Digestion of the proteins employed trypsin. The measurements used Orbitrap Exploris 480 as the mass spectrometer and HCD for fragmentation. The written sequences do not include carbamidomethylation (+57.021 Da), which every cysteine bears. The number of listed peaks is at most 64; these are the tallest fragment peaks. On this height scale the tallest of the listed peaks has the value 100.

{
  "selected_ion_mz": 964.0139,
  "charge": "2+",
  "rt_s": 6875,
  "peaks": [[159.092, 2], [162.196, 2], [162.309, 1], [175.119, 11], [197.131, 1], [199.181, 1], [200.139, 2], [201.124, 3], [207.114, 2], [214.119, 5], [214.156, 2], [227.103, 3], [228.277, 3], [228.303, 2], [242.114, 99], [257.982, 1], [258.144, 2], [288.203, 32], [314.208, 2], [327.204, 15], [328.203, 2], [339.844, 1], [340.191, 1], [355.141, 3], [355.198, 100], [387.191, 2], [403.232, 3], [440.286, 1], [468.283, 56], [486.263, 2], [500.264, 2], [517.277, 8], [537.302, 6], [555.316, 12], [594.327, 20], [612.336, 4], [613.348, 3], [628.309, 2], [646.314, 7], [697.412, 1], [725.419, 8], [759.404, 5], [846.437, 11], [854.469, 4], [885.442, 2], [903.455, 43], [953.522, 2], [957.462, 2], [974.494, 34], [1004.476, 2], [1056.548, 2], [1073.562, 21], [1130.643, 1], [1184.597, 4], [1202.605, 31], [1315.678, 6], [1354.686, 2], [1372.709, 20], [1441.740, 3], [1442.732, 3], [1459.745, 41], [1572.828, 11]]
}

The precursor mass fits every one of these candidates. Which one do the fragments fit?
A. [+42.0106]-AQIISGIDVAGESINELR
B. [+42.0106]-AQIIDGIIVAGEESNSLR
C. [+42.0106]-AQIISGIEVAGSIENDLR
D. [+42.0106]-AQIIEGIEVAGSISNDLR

Final answer: C, [+42.0106]-AQIISGIEVAGSIENDLR. Compare the matched b and y ions: 13 for A, 7 for B, 22 for C and 9 for D.

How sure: 99%
Assigned peaks:
175.119	y1
288.203	y2
403.232	y3
517.277	y4
646.314	y5
759.404	y6
846.437	y7
903.455	y8
974.494	y9
1073.562	y10
1202.605	y11
1315.678	y12
1372.709	y13
1459.745	y14
1572.828	y15
242.114	b2
355.198	b3
468.283	b4
555.316	b5
612.336	b6
725.419	b7
854.469	b8
628.309	y5-H2O
885.442	y8-H2O
957.462	y9-NH3
1184.597	y11-H2O
1441.740	y14-H2O
537.302	b5-H2O
594.327	b6-H2O
214.119	a2
327.204	a3
440.286	a4
201.124	internal IS
258.144	internal ISG
314.208	internal IIS
387.191	internal SGIE
1442.732	y14-H2O 13C